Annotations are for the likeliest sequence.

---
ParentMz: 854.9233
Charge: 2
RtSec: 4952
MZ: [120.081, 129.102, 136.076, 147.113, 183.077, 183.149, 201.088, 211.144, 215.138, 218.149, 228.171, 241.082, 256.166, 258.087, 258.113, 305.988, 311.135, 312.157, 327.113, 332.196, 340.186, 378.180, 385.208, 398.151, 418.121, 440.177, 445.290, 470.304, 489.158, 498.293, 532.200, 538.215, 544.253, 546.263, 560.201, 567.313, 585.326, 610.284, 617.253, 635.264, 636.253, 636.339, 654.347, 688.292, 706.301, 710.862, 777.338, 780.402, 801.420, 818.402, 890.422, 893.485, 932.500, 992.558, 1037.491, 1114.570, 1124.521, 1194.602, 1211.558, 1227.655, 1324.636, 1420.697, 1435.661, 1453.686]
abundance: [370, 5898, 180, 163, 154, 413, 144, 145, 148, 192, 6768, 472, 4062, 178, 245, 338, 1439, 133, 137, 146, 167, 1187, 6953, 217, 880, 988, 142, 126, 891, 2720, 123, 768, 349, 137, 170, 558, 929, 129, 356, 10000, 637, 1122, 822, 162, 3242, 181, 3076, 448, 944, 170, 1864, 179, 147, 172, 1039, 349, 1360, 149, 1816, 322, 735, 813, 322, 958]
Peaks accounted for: y1 +K = 147.113, y2 +A = 218.149, y3 +C[Carbamidomethyl] = 378.180, y4 +C[Carbamidomethyl] = 538.215, y5 +P = 635.264, y6 +A = 706.301, y7 +A = 777.338, y8 +I = 890.422, y9 +F = 1037.491, y10 +S = 1124.521, y11 +S = 1211.558, y12 +L = 1324.636, y13 +E = 1453.686, b2 +[Carbamidomethyl]-VV = 256.166, b3 +E = 385.208, b4 +L = 498.293, b5 +S = 585.326, y13-H2O = 1435.661, b5-H2O = 567.313, b6-H2O = 654.347, b7-H2O = 801.420, a1 = 129.102, a2 = 228.171, FIA internal = 332.196, PC[Carbamidomethyl]C[Carbamidomethyl] internal = 418.121, APC[Carbamidomethyl]C[Carbamidomethyl] internal = 489.158, F immonium = 120.081
Call: [Carbamidomethyl]-VVELSSFIAAPC[Carbamidomethyl]C[Carbamidomethyl]AK 0.70 / anything else 0.30

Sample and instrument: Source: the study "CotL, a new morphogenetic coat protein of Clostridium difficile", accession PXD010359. The biological source of the sample is Clostridioides difficile 630. Spore protein pellets in 8 M urea/100 mM NH4HCO3, sonicated, reduced (TCEP), alkylated (iodoacetamide), digested with Lys-C then trypsin, C18 desalted; nLC-1000 coupled to Q Exactive HF, DDA. Sample conditions: strain: 630; material: spores; extract: total spore proteins, urea 8 M. The digestion used trypsin. Instrument: Q Exactive HF; fragmentation: HCD.